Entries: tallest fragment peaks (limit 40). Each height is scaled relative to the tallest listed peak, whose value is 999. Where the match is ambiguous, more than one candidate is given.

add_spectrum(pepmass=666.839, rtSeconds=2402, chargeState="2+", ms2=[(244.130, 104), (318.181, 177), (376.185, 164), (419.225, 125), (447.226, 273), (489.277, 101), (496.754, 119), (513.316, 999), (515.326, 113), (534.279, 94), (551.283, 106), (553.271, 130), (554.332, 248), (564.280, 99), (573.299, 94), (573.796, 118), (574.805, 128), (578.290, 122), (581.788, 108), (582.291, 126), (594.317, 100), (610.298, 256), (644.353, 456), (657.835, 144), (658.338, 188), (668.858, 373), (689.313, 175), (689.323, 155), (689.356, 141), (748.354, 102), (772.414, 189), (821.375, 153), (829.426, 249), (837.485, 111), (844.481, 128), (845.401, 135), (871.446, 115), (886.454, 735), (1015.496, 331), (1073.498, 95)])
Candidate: IGFEGGQMPLQR, very strong
Formula: C58H93N17O17S; Intensity explained: 56%; Source protein: Large ribosomal subunit protein uL15 (rplO, A0A076J362); Position in protein: 48-59; Precursor neutral mass: 1331.663 Da
Fragment annotation:
mz,ion
513.32,y4
886.45,y8
644.35,y5
1015.50,y9
447.23,b4
610.30,y11^2
829.43,y7
772.41,y6
658.34,parent-NH3^2
318.18,b3
689.32,b7
657.84,parent-H2O^2
582.29,y10^2+i
581.79,y10^2

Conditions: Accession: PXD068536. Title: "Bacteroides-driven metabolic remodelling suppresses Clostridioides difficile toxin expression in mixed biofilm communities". Species of origin: Phocaeicola dorei CL02T00C15. The sample: strain: CL02T00C15; medium: SAB+ broth. Proteolysis was carried out with trypsin. Analysis was carried out on timsTOF Pro.